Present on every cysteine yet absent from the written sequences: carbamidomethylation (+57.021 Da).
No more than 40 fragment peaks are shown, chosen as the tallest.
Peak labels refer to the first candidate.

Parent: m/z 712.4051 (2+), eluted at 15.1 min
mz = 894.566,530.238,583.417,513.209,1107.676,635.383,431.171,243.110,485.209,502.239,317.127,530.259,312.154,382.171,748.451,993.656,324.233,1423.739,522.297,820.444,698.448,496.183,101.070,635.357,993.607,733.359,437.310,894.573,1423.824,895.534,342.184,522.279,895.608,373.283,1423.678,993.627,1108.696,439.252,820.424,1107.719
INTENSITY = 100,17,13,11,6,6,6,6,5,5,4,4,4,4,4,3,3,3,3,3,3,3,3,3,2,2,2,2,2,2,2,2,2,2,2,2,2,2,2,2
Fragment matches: 373.283 [y3 +LIK], 583.417 [y5 +PI], 698.448 [y6 +D], 894.566 [y8 +PV], 993.627 [y9 +V], 1107.676 [y10 +N], 317.127 [b3 +GMQ], 431.171 [b4 +N], 530.238 [b5 +V], 513.209 [b5-NH3], 243.110 [int(QN)], 312.154 [int(PVD)], 437.310 [int(PILI)], 439.252 [int(DPIL)], 101.070 [imm Q]
Candidates:
  GMQNVPVDPILIK | confident, 99%
Mods: none
Cleavages seen: 6 of 12
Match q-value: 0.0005
Neutral mass: 1422.796 Da

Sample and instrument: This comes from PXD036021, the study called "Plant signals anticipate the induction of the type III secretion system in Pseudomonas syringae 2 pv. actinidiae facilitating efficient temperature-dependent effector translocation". Species: Pseudomonas syringae. Experimental condition: material: culture supernatant (secretome); medium: hrp-inducing minimal medium (HIM). Digestion protease: trypsin. Spectra from TripleTOF 5600.